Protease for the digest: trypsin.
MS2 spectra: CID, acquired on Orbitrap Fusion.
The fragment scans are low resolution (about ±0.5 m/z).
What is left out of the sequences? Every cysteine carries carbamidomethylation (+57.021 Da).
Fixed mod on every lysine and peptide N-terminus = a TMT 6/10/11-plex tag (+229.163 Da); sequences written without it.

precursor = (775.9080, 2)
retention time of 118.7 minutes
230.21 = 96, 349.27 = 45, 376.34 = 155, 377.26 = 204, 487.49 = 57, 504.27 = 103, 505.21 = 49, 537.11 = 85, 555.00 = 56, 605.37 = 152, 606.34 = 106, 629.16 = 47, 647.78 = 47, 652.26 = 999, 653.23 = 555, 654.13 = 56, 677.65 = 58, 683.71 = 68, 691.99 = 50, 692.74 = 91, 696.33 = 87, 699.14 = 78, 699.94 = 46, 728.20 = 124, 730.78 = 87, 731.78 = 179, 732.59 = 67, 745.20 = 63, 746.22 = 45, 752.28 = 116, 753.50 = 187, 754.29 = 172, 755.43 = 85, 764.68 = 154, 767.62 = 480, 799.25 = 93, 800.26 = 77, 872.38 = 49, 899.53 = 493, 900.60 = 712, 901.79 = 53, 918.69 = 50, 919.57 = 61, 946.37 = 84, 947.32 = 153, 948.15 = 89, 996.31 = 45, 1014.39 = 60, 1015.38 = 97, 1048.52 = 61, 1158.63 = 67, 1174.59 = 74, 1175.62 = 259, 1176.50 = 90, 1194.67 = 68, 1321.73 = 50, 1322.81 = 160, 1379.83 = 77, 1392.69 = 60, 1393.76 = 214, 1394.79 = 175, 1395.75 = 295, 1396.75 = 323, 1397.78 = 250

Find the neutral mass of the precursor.
Mass (neutral) 1549.801 Da, computed as (m/z − 1.00728) × 2.

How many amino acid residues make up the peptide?
A total of 8 residues.

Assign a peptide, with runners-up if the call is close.
  FCDFFTQK (high, 99%)

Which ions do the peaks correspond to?
a1 at 349.27, y1 at 376.34, b1 at 377.26, y2 at 504.27, b2 at 537.11, y3 at 605.37, b3 at 652.26, b3 iso1 at 653.23, y4 at 752.28, b4 at 799.25, y5 at 899.53, b5 at 946.37, y6 at 1014.39, b7-17 at 1158.63, y7 at 1174.59, b7 at 1175.62, b7 iso1 at 1176.50

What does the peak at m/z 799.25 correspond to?
The ion b4 accounts for m/z 799.25: the first 4 residues (FCDF), charge 1+.

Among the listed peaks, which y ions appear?
y1, y2, y3, y4, y5, y6 and y7.